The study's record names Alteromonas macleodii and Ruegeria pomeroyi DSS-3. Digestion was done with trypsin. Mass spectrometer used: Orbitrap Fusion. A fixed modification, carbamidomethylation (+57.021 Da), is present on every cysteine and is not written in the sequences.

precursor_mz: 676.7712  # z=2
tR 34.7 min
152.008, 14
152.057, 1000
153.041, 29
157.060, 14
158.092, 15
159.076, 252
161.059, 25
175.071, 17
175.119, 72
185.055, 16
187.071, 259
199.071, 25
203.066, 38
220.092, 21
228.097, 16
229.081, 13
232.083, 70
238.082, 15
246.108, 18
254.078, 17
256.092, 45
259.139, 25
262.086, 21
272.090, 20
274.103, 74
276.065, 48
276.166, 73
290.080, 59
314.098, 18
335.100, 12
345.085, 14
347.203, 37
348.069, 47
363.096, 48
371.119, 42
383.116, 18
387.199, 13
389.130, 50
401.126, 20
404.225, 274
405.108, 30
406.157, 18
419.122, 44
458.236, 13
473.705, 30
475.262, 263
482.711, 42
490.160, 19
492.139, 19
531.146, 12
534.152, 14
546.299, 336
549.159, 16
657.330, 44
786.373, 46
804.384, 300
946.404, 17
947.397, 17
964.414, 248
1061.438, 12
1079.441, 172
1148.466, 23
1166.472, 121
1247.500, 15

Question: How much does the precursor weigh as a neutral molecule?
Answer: Using (m/z − 1.00728) × 2, the mass is 1351.528 Da.

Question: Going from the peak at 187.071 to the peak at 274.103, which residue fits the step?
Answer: Gap 87.032: serine (S), residue mass 87.032.

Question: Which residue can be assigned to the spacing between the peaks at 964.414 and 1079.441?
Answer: The residue mass of aspartate (D) is 115.027, which matches the gap of 115.027.

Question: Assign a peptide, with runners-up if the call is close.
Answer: DASDCEEAAGATR - 99%

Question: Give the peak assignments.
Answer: y(1)+ = 175.119, y(2)+ = 276.166, y(3)+ = 347.203, y(4)+ = 404.225, y(5)+ = 475.262, y(6)+ = 546.299, y(8)+ = 804.384, y(9)+ = 964.414, y(9)++ = 482.711, y(10)+ = 1079.441, y(11)+ = 1166.472, b(2)+ = 187.071, b(3)+ = 274.103, b(4)+ = 389.130, b(5)+ = 549.159, y(1)-NH3+ = 158.092, y(2)-NH3+ = 259.139, y(4)-NH3+ = 387.199, y(5)-NH3+ = 458.236, y(7)-H2O+ = 657.330, y(8)-H2O+ = 786.373, y(9)-H2O+ = 946.404, y(9)-H2O++ = 473.705, y(10)-H2O+ = 1061.438, y(11)-H2O+ = 1148.466, b(3)-H2O+ = 256.092, b(4)-H2O+ = 371.119, b(5)-H2O+ = 531.146, a(2)+ = 159.076, a(3)+ = 246.108, int SD-CO = 175.071, int SD-H2O = 185.055, int SD = 203.066, int CE-CO = 262.086, int DC = 276.065, int CE = 290.080, int SDC-H2O = 345.085, int SDC = 363.096, int DCE = 405.108, int CEE = 419.122, int CEEA = 490.160, int SDCE = 492.139, int DCEE = 534.152

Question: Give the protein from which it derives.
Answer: OmpR/PhoB-type domain-containing protein (SPO3454, Q5LMV8, Ruegeria pomeroyi), residues 183 to 195.

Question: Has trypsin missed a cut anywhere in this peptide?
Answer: None present.